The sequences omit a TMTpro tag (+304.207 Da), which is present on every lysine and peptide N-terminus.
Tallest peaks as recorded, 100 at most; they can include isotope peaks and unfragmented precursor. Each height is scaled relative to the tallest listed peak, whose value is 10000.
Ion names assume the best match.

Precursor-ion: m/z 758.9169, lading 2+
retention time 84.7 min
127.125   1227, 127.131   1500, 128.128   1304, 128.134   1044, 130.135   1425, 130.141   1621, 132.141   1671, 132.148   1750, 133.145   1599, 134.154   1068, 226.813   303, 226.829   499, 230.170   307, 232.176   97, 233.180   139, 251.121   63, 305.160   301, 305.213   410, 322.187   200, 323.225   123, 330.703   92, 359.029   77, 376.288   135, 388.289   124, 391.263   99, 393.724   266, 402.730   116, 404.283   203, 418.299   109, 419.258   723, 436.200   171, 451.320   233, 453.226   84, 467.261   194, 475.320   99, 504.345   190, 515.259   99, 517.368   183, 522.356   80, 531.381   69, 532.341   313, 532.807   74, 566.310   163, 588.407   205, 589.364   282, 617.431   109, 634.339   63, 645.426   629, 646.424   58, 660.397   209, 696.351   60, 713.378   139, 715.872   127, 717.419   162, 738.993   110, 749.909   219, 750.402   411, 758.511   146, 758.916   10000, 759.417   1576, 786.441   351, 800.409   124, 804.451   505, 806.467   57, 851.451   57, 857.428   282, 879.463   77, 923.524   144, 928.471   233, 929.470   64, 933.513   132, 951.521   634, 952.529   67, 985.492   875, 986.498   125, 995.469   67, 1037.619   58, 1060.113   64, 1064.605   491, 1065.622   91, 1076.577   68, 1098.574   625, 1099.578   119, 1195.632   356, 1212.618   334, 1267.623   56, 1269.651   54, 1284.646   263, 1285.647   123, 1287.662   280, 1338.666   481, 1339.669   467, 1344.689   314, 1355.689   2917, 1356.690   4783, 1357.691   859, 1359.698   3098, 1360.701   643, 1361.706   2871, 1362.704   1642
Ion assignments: 127.125 -> reporter ion, 127.131 -> reporter ion, 128.128 -> reporter ion, 128.134 -> reporter ion, 130.135 -> reporter ion, 130.141 -> reporter ion, 132.141 -> reporter ion, 132.148 -> reporter ion, 133.145 -> reporter ion, 134.154 -> reporter ion, 305.160 -> y2-NH3, 305.213 -> whole tag, 322.187 -> y2, 391.263 -> a1, 419.258 -> b1, 436.200 -> y3-NH3, 453.226 -> y3, 504.345 -> a2, 532.341 -> b2, 566.310 -> y4, 589.364 -> b3, 660.397 -> b4, 696.351 -> y5-NH3, 713.378 -> y5, 717.419 -> b5, 749.909 -> prec-H2O^2, 750.402 -> prec-NH3^2, 758.916 -> prec^2, 759.417 -> prec^2 13C, 786.441 -> b6-H2O, 800.409 -> y6, 804.451 -> b6, 857.428 -> y7, 923.524 -> a7, 928.471 -> y8, 929.470 -> y8 13C, 933.513 -> b7-H2O, 951.521 -> b7, 952.529 -> b7 13C, 985.492 -> y9, 986.498 -> y9 13C, 1064.605 -> b8, 1098.574 -> y10, 1099.578 -> y10 13C, 1195.632 -> b9
Peptide candidates:
- NLGAGSFLMFR: very strong, 99%
PTMs: only the fixed ones; Theoretical neutral mass: 1515.8193 Da; Error: -0.0 ppm; Matched intensity: 59%; Bond coverage: 9 of 10; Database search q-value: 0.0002; Observed mass: 1515.819 Da; Order taken from the database: F10-R11

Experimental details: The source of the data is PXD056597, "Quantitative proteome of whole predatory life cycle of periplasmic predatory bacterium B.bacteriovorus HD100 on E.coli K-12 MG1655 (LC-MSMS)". The biological material was derived from Bdellovibrio bacteriovorus HD100. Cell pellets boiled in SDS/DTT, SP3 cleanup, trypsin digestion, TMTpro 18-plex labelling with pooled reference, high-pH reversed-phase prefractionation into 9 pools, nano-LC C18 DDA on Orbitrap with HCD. Conditions of this sample: strain: HD100 and K-12 MG1655; material: cell pellet; genotype: wild type; medium: Ca/HEPES buffer. The proteins underwent trypsin digestion. These spectra were measured on Orbitrap Fusion Lumos.